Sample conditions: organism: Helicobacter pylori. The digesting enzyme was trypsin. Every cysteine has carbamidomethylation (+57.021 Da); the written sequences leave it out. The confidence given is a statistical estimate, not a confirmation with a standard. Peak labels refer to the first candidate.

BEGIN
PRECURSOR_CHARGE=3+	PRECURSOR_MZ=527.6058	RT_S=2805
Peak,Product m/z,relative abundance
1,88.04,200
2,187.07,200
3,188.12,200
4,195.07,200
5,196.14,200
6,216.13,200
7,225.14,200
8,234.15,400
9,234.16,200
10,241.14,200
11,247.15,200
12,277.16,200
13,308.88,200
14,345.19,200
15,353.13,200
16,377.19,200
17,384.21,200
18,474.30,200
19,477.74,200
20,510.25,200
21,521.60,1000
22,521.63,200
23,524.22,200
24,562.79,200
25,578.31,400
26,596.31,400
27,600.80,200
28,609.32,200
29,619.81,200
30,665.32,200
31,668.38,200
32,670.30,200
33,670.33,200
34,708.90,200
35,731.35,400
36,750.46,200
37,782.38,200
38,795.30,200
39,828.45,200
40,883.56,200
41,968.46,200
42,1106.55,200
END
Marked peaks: y2+ (234.15) | b8-H2O++ (477.74) | y4+ (510.25) | p-H2O+++ (521.60) | y9++ (562.79) | b5-NH3+ (596.31) | b10-H2O++ (600.80) | y5+ (609.32) | y10++ (619.81) | b11-H2O++ (665.32) | y11++ (670.33) | y8+ (968.46) | y9-H2O+ (1106.55)
Proposed sequence: QLTNRPFDVFESK [99%]
Modified residues: none
Chemical formula: C71H109N19O22
Cleavages seen: 7 of 12
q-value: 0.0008
Taxon: Helicobacter pylori
Observed mass: 1579.796 Da
Order taken from the database: Q1-L2, P6-D8, F10-E11, S12-K13